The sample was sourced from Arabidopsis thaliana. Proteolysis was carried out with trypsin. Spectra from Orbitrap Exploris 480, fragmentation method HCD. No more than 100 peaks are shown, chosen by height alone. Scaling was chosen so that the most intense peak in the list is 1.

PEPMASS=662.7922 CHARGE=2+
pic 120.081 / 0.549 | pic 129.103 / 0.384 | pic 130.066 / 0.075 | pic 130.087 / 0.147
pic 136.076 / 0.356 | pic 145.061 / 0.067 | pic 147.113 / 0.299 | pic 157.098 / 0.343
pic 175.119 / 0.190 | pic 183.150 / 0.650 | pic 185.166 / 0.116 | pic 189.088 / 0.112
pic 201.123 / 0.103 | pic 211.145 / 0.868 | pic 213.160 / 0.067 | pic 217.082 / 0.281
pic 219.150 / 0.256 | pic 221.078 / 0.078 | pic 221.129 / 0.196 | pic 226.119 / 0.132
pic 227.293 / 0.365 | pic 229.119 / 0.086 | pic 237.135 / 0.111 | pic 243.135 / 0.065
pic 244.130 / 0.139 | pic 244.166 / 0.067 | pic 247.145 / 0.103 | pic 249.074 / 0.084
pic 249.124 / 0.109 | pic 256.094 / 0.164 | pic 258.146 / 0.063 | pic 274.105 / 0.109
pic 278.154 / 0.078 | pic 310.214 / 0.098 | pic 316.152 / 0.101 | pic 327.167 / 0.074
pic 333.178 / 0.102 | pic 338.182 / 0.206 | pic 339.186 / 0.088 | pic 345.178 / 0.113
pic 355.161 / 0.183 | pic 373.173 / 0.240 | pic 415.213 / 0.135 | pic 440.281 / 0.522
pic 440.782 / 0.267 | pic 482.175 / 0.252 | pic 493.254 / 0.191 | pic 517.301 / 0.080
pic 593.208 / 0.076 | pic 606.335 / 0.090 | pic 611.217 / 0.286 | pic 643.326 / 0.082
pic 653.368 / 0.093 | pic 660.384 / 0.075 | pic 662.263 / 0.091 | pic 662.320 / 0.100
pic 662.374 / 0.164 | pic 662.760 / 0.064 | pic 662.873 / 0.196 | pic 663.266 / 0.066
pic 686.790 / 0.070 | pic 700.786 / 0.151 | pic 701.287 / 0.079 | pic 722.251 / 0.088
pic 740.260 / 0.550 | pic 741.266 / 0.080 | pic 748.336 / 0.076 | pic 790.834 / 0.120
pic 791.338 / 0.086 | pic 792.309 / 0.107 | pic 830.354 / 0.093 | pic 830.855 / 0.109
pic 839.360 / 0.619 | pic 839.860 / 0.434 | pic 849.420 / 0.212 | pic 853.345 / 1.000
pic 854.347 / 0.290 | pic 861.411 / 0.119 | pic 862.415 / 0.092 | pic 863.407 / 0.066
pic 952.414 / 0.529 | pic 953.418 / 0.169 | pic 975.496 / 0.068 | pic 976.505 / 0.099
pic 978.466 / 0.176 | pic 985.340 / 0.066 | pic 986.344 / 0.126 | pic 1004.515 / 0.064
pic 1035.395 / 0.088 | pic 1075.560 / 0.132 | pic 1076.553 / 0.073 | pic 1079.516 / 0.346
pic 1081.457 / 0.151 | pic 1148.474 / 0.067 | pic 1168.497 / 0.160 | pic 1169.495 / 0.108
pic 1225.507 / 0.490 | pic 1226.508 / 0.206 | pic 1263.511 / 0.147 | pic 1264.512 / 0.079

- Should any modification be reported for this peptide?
  Yes, the following: methylthio (MMTS) blocking on C9.

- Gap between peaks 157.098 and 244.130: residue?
  Observed difference: 87.032. Matching residue: serine (S). Residue mass: 87.032.

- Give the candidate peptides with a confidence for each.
  VGSEVLEEC(mmts)GEK (very strong, 99%)

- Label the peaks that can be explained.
  129.103	a2
130.087	y1-NH3
147.113	y1
157.098	b2
226.119	b3-H2O
244.130	b3
256.094	int(GSE-H2O)
258.146	y2-H2O
274.105	int(GSE)
316.152	y3-NH3
333.178	y3
345.178	a4
355.161	b4-H2O
373.173	b4
482.175	y4
593.208	y5-H2O
611.217	y5
722.251	y6-H2O
740.260	y6
741.266	y6 iso1
853.345	y7
854.347	y7 iso1
952.414	y8
953.418	y8 iso1
1081.457	y9
1168.497	y10
1169.495	y10 iso1
1225.507	y11
1226.508	y11 iso1

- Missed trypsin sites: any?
  There are none.

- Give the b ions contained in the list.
  b2, b3 and b4.

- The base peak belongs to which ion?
  The signal at m/z 853.345 is annotated y7: the last 7 residues (LEECGEK), charge 1+.